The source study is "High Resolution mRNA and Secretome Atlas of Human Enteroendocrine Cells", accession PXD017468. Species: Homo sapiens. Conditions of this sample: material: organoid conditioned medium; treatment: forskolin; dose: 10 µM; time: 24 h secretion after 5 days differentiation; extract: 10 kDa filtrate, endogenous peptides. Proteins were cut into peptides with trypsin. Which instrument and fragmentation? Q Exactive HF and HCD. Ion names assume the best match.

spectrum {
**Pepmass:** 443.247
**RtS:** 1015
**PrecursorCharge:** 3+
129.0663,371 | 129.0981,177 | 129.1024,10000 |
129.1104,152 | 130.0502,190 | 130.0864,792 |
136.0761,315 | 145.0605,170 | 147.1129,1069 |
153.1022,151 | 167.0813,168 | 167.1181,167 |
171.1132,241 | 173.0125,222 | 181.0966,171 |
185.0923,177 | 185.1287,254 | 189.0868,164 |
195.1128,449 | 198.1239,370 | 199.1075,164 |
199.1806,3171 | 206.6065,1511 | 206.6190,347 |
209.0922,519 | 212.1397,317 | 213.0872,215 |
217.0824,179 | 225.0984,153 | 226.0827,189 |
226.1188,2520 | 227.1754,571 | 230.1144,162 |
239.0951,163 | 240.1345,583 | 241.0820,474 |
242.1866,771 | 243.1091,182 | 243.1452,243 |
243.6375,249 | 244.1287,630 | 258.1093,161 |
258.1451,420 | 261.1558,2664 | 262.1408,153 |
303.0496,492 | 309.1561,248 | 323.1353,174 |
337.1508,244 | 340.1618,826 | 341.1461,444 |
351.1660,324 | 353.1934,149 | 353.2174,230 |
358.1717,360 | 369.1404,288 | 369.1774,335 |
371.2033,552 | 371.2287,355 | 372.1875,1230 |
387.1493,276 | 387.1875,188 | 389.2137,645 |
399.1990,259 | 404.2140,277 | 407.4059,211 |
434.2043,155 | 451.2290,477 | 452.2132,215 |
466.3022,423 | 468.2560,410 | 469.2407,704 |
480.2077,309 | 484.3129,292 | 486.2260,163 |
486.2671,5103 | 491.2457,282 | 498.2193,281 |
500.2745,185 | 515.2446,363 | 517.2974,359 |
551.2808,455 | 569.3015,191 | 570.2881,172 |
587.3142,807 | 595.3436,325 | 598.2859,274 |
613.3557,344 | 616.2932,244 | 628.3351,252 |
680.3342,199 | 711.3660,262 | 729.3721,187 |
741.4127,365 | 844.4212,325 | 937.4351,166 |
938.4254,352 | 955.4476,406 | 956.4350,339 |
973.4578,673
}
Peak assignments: 147.1129 -> y1, 261.1558 -> y2, 389.2137 -> y3, 195.1128 -> y3++, 486.2671 -> y4, 243.6375 -> y4++, 587.3142 -> y5, 844.4212 -> y7, 973.4578 -> y8, 551.2808 -> y9++, 227.1754 -> b2, 484.3129 -> b4, 613.3557 -> b5, 741.4127 -> b6, 129.1024 -> y1-H2O, 130.0864 -> y1-NH3, 243.1452 -> y2-H2O, 244.1287 -> y2-NH3, 371.2033 -> y3-H2O, 372.1875 -> y3-NH3, 468.2560 -> y4-H2O, 469.2407 -> y4-NH3, 569.3015 -> y5-H2O, 570.2881 -> y5-NH3, 955.4476 -> y8-H2O, 956.4350 -> y8-NH3, 466.3022 -> b4-H2O, 595.3436 -> b5-H2O, 199.1806 -> a2, 340.1618 -> internal PQN, 353.2174 -> internal LKE-H2O, 369.1404 -> internal EEQ-H2O, 369.1774 -> internal KEE-H2O, 371.2287 -> internal LKE, 387.1493 -> internal EEQ, 387.1875 -> internal KEE, 500.2745 -> internal LKEE, 515.2446 -> internal KEEQ
Hits:
1) LLKEEQTPQNK [high, 99%]
PTMs: none
Theoretical neutral mass: 1326.7143 Da
Bond coverage: 9 of 10
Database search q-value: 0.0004
Organism: Homo sapiens
Termini: one end was not made by the enzyme
Order not fixed by the main ion series: none